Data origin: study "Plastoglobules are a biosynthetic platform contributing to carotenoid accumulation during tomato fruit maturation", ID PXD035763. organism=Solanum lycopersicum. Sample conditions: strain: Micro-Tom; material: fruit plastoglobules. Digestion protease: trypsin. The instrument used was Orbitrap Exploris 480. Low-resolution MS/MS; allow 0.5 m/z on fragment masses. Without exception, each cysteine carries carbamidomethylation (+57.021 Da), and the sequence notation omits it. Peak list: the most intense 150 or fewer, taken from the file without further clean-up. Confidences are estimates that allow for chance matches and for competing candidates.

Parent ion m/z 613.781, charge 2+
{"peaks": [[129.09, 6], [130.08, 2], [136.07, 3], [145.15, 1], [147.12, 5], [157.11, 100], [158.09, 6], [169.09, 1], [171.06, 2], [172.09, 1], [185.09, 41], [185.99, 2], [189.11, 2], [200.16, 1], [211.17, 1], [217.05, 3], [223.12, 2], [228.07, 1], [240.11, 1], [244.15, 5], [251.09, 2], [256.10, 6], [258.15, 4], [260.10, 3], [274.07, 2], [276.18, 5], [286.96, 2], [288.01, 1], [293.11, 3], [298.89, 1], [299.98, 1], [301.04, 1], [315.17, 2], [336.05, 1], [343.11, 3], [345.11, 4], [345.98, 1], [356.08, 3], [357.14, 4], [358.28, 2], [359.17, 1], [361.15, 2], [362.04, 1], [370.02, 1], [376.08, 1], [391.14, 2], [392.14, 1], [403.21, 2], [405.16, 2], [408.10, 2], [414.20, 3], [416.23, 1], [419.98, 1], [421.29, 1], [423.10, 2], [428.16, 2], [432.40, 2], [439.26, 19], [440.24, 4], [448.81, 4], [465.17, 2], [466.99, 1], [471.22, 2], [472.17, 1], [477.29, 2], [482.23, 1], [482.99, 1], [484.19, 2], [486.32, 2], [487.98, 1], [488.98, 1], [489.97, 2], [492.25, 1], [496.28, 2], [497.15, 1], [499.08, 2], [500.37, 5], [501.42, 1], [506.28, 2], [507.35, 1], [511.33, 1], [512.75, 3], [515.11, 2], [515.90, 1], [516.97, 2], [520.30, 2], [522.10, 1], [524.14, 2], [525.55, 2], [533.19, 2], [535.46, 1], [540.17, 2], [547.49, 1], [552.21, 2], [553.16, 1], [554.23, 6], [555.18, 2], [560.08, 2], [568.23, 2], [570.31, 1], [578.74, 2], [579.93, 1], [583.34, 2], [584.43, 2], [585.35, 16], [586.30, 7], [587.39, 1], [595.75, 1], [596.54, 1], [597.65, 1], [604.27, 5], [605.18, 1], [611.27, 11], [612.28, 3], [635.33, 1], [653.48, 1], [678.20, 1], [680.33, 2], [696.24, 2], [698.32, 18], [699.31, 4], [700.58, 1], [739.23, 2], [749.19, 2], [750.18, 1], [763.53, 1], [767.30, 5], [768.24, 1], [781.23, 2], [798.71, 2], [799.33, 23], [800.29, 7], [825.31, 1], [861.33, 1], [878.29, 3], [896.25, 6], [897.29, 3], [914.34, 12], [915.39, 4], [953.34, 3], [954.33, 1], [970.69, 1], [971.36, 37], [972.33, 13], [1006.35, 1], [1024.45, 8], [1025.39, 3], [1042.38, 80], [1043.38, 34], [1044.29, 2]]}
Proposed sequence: AIAGDTSGDYEK
Chance of being right: 0.99
Next best: -
Modified residues: none
Chemical formula: C51H79N13O22
Calculated monoisotopic mass: 1225.5463 Da
Cleavages seen: 10 of 11
Protein match: Annexin (AN35, A0A3Q7G528)
Neutral mass: 1225.547 Da
Order not shown by the fragments: A1-I2
Ion assignments: y1-H2O = 129.09, imm. Y = 136.07, y1 = 147.12, a2 = 157.11, b2 = 185.09, b3 = 256.10, y2-H2O = 258.15, y2 = 276.18, b5 = 428.16, y3 = 439.26, y3 M+1 = 440.24, y4 = 554.23, y4 M+1 = 555.18, y5 = 611.27, y5 M+1 = 612.28, y6 = 698.32, y6 M+1 = 699.31, y7 = 799.33, y7 M+1 = 800.29, y8-H2O = 896.25, y8 = 914.34, y8 M+1 = 915.39, y9-H2O = 953.34, y9-H2O M+1 = 954.33, y9 = 971.36, y9 M+1 = 972.33, y10-H2O = 1024.45, y10 = 1042.38, y10 M+1 = 1043.38